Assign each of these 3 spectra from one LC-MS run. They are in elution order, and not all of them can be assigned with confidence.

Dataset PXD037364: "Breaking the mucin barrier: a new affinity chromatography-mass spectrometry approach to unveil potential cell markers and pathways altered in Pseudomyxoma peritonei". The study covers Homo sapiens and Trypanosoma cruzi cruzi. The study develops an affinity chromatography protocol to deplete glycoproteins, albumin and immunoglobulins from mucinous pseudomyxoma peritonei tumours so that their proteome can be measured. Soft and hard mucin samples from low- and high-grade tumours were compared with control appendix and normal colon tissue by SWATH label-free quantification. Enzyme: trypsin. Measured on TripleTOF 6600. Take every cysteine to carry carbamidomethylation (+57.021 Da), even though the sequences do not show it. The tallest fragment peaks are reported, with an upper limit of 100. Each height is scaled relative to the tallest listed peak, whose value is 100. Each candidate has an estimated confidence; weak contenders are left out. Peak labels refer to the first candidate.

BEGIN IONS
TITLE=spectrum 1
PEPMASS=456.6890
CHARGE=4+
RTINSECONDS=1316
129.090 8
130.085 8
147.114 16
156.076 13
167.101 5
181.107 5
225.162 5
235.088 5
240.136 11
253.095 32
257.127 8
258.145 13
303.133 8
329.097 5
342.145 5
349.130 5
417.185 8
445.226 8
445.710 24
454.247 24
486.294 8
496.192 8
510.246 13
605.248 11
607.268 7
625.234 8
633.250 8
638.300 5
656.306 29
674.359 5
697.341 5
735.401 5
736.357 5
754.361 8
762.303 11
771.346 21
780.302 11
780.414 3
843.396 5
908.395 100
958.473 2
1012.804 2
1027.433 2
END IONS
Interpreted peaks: no ion series assigned
Assignment: not identified

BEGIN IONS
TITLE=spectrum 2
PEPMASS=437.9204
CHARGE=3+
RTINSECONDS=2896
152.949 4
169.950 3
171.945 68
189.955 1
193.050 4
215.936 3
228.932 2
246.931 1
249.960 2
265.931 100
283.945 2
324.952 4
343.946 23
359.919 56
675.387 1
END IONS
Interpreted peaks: no ion series assigned
Assignment: unassigned

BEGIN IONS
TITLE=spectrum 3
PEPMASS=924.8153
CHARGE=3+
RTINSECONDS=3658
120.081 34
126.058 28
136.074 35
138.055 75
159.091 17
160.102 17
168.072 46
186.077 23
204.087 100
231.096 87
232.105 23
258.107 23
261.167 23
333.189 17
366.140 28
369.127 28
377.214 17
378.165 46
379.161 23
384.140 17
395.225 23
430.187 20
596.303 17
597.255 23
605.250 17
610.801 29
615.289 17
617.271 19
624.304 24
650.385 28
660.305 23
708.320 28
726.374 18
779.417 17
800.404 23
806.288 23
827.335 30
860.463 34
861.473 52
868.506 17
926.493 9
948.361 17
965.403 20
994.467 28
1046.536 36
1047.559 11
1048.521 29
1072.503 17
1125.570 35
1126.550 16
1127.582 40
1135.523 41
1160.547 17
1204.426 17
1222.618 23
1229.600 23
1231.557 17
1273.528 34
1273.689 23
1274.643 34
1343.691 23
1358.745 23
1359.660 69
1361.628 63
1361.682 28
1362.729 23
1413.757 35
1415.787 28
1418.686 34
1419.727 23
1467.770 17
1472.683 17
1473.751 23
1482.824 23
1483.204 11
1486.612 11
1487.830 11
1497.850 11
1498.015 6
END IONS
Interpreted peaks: no ion series assigned
Assignment: none found